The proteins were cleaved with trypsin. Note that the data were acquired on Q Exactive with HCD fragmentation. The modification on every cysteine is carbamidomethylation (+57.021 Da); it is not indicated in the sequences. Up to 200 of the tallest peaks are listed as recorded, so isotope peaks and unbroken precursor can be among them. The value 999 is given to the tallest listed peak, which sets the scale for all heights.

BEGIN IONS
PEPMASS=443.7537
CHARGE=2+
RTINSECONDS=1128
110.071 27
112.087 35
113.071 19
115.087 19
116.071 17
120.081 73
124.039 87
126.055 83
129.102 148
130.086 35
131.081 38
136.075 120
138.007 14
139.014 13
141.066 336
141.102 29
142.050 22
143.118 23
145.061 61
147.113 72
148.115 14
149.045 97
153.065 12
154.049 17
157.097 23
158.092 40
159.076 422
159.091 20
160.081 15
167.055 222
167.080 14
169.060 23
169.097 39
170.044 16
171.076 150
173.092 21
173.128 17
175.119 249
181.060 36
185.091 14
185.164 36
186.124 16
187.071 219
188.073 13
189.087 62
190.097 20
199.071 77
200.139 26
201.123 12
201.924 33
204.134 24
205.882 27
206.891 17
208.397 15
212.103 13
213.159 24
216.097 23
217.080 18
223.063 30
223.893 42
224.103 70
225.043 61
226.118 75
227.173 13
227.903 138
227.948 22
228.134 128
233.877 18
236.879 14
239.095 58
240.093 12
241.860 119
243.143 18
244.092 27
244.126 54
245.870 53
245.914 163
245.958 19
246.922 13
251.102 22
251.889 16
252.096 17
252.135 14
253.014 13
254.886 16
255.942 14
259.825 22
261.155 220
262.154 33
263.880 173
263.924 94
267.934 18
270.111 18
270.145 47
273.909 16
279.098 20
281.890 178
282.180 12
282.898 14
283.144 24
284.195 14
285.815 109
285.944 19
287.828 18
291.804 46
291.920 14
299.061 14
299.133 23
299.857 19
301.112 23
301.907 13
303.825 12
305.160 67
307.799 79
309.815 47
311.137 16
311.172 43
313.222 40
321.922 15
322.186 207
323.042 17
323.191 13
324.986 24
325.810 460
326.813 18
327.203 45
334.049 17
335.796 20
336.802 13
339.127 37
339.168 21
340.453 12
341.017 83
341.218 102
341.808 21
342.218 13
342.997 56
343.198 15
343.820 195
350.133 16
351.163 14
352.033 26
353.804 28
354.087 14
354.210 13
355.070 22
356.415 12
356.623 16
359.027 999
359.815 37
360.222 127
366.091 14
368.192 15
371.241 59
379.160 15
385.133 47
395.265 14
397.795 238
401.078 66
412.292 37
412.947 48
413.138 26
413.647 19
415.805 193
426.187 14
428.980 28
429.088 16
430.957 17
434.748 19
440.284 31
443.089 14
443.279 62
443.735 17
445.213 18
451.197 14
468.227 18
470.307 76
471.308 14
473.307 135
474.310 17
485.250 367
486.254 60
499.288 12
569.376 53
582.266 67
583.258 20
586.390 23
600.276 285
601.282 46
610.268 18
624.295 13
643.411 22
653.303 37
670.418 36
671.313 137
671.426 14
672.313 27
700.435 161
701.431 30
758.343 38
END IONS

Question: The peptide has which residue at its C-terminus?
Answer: Lysine (K)

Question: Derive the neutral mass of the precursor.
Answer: 885.493 Da, the result of (m/z minus 1.00728) times 2.

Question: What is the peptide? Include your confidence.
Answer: {"GEGGILVNK": 0.99}

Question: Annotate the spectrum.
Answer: 159.076 a2; 261.155 y2; 187.071 b2; 700.435 y7; 129.102 y1-18; 473.307 y4; 360.222 y3; 147.113 y1; 244.126 y2-17; 130.086 y1-17; 244.092 b3; 169.060 b2-18; 301.112 b4; 216.097 a3; 586.390 y5; 643.411 y6; 434.748 parent-18^2; 243.143 y2-18; 474.310 y4 13C; 160.081 a2 13C; 343.198 y3-17; 148.115 y1 13C; 188.073 b2 13C

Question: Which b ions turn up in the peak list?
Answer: b2, b3 and b4.

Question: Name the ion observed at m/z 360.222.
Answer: Peak m/z 360.222 -> y3: the last 3 residues (VNK), charge 1+.

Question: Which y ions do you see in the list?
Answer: y1, y2, y3, y4, y5, y6 and y7.